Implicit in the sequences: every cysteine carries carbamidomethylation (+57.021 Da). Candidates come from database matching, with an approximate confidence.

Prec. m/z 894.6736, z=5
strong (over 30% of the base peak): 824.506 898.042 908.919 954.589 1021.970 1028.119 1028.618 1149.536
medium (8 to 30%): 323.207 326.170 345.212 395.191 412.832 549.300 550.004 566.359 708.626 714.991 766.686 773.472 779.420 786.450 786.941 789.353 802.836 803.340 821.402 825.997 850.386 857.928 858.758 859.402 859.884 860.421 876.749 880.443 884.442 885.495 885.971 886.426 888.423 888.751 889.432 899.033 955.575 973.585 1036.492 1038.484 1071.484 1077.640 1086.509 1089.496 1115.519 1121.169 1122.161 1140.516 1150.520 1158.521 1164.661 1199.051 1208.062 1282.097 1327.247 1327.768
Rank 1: IVPRDCGCKPCICTVPEVSSVFIFPPKPKDVLTITLTPK - 0.90
Modified residues: only the fixed ones
Elemental formula: C201H330N50O56S4
Calculated monoisotopic mass: 4468.3395 Da
Error: -1.8 ppm
Explained intensity: 59%
Precursor neutral mass: 4468.332 Da
Fragment assignments: 323.207 -> internal PPK | 326.170 -> internal VPE | 345.212 -> y3+ | 395.191 -> b10+++ | 550.004 -> y15+++ | 773.472 -> y7+ | 824.506 -> y15++ | 850.386 -> b14-H2O++ | 859.402 -> b14++ | 898.042 -> y16++ | 908.919 -> b15++ | 954.589 -> y17++ | 1021.970 -> b17++ | 1028.119 -> y18++ | 1028.618 -> y18++ iso1 | 1071.484 -> b18++ | 1077.640 -> y19++ | 1086.509 -> b9+ | 1121.169 -> y20++ | 1149.536 -> b20-H2O++ | 1158.521 -> b20++ | 1164.661 -> y21++ | 1199.051 -> b21-H2O++ | 1208.062 -> b21++ | 1327.247 -> y24++

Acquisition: In terms of species, the sample is from Mus musculus. Enzyme: trypsin. MS2 spectra: HCD, acquired on Q Exactive HF.